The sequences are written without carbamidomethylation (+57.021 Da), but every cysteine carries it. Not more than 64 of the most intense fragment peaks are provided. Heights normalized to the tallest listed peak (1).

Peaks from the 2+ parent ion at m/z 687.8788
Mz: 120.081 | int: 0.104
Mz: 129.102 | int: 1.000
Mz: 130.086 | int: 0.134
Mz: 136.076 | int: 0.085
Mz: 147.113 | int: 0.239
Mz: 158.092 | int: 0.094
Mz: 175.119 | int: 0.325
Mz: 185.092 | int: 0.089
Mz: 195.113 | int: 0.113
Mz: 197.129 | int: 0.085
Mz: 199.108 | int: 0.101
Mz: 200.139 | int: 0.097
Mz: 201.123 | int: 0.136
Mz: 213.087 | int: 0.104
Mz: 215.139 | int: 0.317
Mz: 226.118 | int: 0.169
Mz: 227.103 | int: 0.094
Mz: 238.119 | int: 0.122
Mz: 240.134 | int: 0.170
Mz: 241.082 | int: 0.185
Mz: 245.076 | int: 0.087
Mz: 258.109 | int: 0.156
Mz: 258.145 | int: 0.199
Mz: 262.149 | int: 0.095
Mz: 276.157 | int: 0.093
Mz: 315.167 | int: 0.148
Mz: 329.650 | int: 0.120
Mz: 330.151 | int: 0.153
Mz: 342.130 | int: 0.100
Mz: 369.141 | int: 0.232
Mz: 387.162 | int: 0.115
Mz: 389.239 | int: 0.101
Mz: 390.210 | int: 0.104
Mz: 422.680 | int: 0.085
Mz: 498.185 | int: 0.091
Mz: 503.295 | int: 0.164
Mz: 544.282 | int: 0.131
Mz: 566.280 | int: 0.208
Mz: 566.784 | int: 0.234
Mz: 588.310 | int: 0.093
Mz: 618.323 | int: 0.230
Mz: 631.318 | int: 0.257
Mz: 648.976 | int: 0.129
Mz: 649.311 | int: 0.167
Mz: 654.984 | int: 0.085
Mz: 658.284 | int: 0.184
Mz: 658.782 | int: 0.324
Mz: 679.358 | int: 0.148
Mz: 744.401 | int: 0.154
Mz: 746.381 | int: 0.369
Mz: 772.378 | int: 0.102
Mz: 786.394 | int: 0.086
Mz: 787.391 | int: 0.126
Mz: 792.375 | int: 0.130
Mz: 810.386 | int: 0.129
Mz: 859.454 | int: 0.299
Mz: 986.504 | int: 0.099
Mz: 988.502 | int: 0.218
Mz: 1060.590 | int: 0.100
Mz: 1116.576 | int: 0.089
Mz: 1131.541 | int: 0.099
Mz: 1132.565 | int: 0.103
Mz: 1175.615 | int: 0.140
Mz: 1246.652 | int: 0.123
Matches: {"KAN(deam)DKLDTVLEK": "secure"}
Chemical formula: C59H103N15O22; Calculated mass: 1373.7402 Da; Bond coverage: 7 of 11; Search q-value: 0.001; Protein match: Microtubule-associated protein 2 (Map2, P20357); Position in protein: 957-968; Precursor neutral mass: 1373.743 Da; Residues the ladder does not order: D4-D7, T8-V9
Assignments: 147.11 -> y1+, 276.16 -> y2+, 389.24 -> y3+, 1060.59 -> y9+, 1175.62 -> y10+, 588.31 -> y10++, 1246.65 -> y11+, 200.14 -> b2+, 315.17 -> b3+, 786.39 -> b7+, 129.10 -> y1-H2O+, 130.09 -> y1-NH3+, 258.15 -> y2-H2O+, 679.36 -> precursor-NH3++

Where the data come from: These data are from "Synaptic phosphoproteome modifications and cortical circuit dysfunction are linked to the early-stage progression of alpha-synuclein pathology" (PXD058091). Sampled organism(s): Mus musculus. Sample details: strain: C57; material: sensorimotor cortex homogenate; treatment: alpha-synuclein preformed fibrils; time: 3 months post-injection; extract: phosphopeptide enrichment (PolyMAC). The protein sample was treated with trypsin for digestion. Instrument = Orbitrap Fusion Lumos; fragmentation = HCD.